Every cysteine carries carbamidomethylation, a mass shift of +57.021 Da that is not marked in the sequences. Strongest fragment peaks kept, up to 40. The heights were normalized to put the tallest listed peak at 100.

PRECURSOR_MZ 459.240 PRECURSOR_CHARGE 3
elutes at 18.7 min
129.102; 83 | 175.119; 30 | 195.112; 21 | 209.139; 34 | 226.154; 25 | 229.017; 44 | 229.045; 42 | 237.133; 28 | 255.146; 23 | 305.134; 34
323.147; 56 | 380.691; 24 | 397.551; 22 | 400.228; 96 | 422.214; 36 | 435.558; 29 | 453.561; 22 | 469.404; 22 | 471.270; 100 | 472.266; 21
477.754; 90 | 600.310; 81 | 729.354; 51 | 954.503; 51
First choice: ANHVPKEEAGAPR
Probability correct: 99%
Calculated monoisotopic mass: 1374.7004 Da; Cleavages seen: 7 of 12; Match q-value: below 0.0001; Protein match: Liprin-alpha-3 (PPFIA3, O75145); Location: 692-704; Species: Homo sapiens; Stretches of unproven order: A1-H3, P5-K6, G10-P12
Fragment ions:
175.119: y1
400.228: y4
471.270: y5
600.310: y6
729.354: y7
954.503: y9
477.754: y9^2
323.147: b3
422.214: b4
255.146: y2-NH3
305.134: b3-H2O
453.561: precursor-NH3^3
209.139: int HV-CO
226.154: int PK
237.133: int HV

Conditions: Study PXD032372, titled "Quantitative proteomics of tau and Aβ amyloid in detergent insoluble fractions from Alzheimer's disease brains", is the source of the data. The sample was sourced from Homo sapiens. Sample details: material: frontal cortex; clinical group: Alzheimer's disease. Peptides were produced with trypsin as the protease. How were the spectra acquired? On Orbitrap Eclipse, using HCD.